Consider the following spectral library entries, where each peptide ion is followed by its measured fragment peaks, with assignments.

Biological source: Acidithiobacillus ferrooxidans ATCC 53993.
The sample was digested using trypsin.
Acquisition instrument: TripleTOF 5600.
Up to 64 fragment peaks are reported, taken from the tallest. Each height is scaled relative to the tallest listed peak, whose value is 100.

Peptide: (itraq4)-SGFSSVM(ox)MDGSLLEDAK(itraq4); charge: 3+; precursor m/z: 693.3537
110.069 37
120.081 31 imm F
145.110 44 intact tag
163.121 25
175.114 37
213.094 22
228.155 28
272.175 41
280.170 26
291.215 100 y1
299.145 29
331.170 22
362.248 80 y2
369.187 24
384.175 34
386.252 24
387.206 44
402.228 30
408.239 33 a3
427.240 24
444.262 43
462.262 22
477.279 54 y3
487.280 24
491.211 24
505.299 38
515.271 31
523.267 24 b4
555.281 38
567.296 23
572.303 29
573.276 32
574.305 48
588.331 28
590.291 30
592.297 64
606.323 39 y4
610.304 44 b5
616.315 25
631.353 30
644.330 26
653.342 23
661.394 33
664.369 22
672.357 41
682.366 24
689.355 23
691.363 30 b6-H2O
709.361 38 b6
719.408 38 y5
729.407 35
754.418 24
771.441 30
801.428 26
832.454 24
856.410 36 b7
881.409 28
900.466 23
909.429 22
915.433 24 y16-NH3++
986.514 24
1228.587 32
1454.841 23
1475.716 24
Confidence in the match: probable, 85%

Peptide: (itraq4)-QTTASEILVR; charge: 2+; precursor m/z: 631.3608
145.117 5
175.121 19 y1
228.157 4
257.159 6
273.175 8 b1
274.164 10
286.139 5
291.206 7
302.163 4
330.190 5
346.206 4
360.224 5
367.133 5
374.229 8
384.182 7
385.225 6
387.264 11
389.241 11
456.229 5
457.258 8 b3-H2O
461.268 9
472.195 6
475.309 4
490.305 7
497.246 7
500.287 8
516.250 9
518.269 6
526.312 7
527.248 7
546.315 7 b4
560.302 7
569.256 7
577.266 6
599.315 4
629.383 7
633.342 5 b5
683.376 6
698.366 5
716.445 9 y6
740.337 7
744.375 7 b6-H2O
745.370 10
748.400 5
762.387 14 b6
787.478 12 y7
801.379 4
870.494 5
875.484 5
876.489 6
888.506 15
899.521 4
919.450 5
946.526 5
988.521 7
989.558 51
1057.551 8
1073.604 5
1099.602 28
1117.626 100
1133.621 5
1244.707 11
1261.708 76
1270.635 5
Confidence in the match: confident, 99%